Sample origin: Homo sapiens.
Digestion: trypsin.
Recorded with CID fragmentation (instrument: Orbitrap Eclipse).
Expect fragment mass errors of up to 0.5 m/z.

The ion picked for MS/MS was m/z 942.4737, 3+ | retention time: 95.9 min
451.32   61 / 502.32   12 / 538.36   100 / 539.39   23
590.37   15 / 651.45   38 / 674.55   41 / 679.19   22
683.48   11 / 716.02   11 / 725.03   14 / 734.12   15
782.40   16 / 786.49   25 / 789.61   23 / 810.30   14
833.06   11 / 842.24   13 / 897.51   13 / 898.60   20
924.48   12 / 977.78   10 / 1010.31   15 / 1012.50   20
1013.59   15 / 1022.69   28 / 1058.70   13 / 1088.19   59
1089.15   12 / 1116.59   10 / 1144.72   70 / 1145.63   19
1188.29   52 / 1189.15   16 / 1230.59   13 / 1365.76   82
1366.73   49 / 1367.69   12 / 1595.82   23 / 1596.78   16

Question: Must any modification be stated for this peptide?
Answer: Yes, it has a TMTpro tag on the N-terminus and a TMTpro tag on K20.

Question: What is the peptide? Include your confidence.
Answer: (+304.21)-LGDPVYDSTITESMDDMLSK(+304.21)
Certainty: 0.99

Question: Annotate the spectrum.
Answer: 451.32 (y1), 538.36 (y2), 651.45 (y3), 782.40 (y4), 897.51 (y5), 1012.50 (y6), 1230.59 (y8), 590.37 (b3), 786.49 (b5), 1365.76 (b10), 683.48 (b10^2), 734.12 (b11^2), 1595.82 (b12), 842.24 (b13^2), 1022.69 (b16^2), 1088.19 (b17^2), 1144.72 (b18^2), 1188.29 (b19^2), 674.55 (b10-18^2), 725.03 (b11-18^2), 789.61 (b12-18^2), 833.06 (b13-18^2), 898.60 (b14-18^2), 539.39 (y2 iso1), 1013.59 (y6 iso1), 1366.73 (b10 iso1), 1596.78 (b12 iso1)

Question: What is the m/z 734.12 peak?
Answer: That peak, m/z 734.12, is b11^2: the first 11 residues (LGDPVYDSTIT), charge 2+.